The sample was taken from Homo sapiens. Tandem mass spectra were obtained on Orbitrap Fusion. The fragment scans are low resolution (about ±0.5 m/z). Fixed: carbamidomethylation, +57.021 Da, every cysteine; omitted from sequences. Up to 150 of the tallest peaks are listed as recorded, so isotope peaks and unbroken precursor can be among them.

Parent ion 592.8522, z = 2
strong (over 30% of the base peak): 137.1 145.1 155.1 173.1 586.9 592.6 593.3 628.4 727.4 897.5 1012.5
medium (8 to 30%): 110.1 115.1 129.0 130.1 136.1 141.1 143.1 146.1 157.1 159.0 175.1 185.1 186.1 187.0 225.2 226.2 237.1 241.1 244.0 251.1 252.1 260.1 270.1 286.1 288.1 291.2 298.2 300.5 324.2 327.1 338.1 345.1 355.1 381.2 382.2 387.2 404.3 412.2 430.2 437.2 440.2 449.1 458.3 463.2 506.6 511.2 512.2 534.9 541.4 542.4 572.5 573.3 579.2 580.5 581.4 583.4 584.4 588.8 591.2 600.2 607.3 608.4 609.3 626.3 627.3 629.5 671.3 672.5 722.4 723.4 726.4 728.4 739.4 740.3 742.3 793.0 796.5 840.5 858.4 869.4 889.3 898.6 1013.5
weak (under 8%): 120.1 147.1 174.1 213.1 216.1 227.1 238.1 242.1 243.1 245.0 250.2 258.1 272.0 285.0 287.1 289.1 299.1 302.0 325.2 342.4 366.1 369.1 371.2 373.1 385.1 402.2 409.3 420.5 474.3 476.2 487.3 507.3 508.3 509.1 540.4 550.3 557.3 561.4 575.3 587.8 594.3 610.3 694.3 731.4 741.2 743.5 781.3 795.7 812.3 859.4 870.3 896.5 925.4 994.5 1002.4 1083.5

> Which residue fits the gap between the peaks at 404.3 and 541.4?
Peak-to-peak difference 137.1; matches histidine (H), residue mass 137.1.

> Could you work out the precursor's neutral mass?
Multiplying (m/z − 1.00728) by 2 gives a neutral mass of 1183.690 Da.

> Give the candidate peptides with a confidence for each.
TADGIVSHLK(+8.01)K(+8.01), 99%

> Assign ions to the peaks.
a2 145.1, y6 727.4, y9 1012.5, b2 173.1, y1-H2O 137.1, y8 897.5, y5 628.4, y1 155.1, immonium H 110.1, y4 541.4, b4 345.1, b3 288.1, y6 13C 728.4, b7-H2O 626.3, y2 291.2, y8 13C 898.6, y7 840.5, y3-NH3 387.2, y3 404.3, y5 13C 629.5, b5-H2O 440.2, b4-H2O 327.1, a3 260.1, b3-H2O 270.1, b5 458.3, y10 1083.5, b8 781.3, b6 557.3, y9-H2O 994.5

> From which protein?
Protein disulfide-isomerase A3 (PDIA3, P30101), residues 120 to 130.

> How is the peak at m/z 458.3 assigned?
That's b5 at m/z 458.3, in other words the first 5 residues (TADGI), charge 1+.

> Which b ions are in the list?
b2, b3, b4, b5, b6 and b8.

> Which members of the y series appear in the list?
y1, y2, y3, y4, y5, y6, y7, y8, y9 and y10.